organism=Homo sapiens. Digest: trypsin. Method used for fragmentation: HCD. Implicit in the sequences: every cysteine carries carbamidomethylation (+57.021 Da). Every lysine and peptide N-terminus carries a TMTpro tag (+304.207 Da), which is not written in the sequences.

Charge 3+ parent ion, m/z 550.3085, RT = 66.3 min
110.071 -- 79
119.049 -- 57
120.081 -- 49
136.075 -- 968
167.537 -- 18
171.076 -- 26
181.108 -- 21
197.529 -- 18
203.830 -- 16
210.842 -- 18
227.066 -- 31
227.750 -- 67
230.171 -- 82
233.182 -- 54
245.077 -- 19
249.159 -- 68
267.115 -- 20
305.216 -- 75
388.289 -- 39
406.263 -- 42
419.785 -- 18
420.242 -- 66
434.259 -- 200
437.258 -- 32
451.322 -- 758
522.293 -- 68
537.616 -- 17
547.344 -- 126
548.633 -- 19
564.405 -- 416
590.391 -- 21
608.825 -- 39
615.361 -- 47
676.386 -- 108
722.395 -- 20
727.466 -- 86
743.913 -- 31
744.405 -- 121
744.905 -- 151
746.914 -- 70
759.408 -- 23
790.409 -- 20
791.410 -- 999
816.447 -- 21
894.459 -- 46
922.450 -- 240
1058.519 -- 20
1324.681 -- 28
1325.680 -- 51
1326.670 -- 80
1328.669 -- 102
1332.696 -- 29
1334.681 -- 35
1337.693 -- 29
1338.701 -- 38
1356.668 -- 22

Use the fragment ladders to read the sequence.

The precursor ion (m/z 550.3085, charge 3+) has a neutral mass of 1647.904 Da.

y ions in order from the C-terminus, measured from water plus a proton (19.018):
y1 451.322: +432.304 = K(+304.21)
y2 564.405: +113.083 = L/I
y3 727.466: +163.061 = Y
Interval from the last y ion to the full peptide (MH+): 921.44 = a stretch of undetermined residues

b ladder, starting at 1.007 for a proton, read from the N-terminus:
b1 434.259: +433.252 = E with the terminal +304.21
b2 547.344: +113.085 = L/I
b3 676.386: +129.042 = E
b4 791.410: +115.024 = D
b5 922.450: +131.040 = M
Last b ion to whole peptide (MH+, less water): 708.45 = a stretch of undetermined residues

The matching sequence is ELEDMYLK, which has a calculated mass of 1647.904 Da. The ladders do not distinguish L from I.

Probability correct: 99%
Annotated peaks: 136.075 is imm(Y), 227.066 is int ED-H2O, 245.077 is int ED, 305.216 is tag ion, 406.263 is a1, 434.259 is b1, 451.322 is y1, 547.344 is b2, 564.405 is y2, 676.386 is b3, 727.466 is y3, 791.410 is b4, 894.459 is a5, 922.450 is b5